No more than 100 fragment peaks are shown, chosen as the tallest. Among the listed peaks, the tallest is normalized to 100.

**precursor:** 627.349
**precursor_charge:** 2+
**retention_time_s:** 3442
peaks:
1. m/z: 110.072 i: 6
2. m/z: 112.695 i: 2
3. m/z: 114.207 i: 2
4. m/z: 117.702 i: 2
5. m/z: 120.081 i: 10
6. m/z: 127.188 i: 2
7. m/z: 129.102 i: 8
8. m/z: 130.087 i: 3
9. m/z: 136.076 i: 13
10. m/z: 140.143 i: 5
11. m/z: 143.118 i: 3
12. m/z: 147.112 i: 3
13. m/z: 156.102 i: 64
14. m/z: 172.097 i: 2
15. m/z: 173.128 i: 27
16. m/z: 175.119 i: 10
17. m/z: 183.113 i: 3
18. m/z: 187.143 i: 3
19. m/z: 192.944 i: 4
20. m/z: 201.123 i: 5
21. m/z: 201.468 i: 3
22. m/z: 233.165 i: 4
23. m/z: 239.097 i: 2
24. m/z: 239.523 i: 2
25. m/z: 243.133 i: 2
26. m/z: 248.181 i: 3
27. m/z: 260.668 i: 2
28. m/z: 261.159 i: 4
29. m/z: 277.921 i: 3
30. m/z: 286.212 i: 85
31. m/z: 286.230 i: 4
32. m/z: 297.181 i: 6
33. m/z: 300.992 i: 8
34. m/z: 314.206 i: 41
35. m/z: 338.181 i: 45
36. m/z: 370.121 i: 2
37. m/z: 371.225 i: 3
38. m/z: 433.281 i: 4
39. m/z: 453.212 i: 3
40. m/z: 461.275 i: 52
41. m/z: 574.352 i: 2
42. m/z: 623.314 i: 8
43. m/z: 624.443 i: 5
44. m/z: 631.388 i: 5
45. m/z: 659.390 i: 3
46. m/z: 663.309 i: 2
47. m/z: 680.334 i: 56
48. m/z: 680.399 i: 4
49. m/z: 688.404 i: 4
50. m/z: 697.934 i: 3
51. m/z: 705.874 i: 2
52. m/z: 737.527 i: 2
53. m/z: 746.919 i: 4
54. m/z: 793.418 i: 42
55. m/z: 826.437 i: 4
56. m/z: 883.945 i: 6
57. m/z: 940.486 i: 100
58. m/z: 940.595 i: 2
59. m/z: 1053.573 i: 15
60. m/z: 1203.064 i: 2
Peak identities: y(1) = 175.119 | y(2) = 338.181 | y(3) = 453.212 | y(5) = 623.314 | y(6) = 680.334 | y(7) = 793.418 | y(8) = 940.486 | y(9) = 1053.573 | b(2) = 314.206 | b(3) = 461.275 | b(6) = 688.404 | y(6)-17 = 663.309 | b(2)-17 = 297.181 | a(1) = 173.128 | a(2) = 286.212 | a(3) = 433.281 | internal-LF-28 = 233.165 | internal-LF = 261.159 | F immonium = 120.081 | Y immonium = 136.076
Candidates, best first: {"K[Lactyl]LFIGGLDYR": "90%"}
Modified residues: lactylation on K1
Intensity explained: 73%
Backbone bonds with an ion: 9 of 9
Neutral mass: 1252.683 Da

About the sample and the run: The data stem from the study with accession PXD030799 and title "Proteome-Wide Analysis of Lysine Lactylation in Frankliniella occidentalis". Sample species: Frankliniella sp. BIOUG14947-G11. Sample details: material: whole insect; extract: anti-lactyllysine immunoaffinity enrichment. Proteolysis was carried out with trypsin. The spectra come from Q Exactive HF, and fragmentation was by HCD.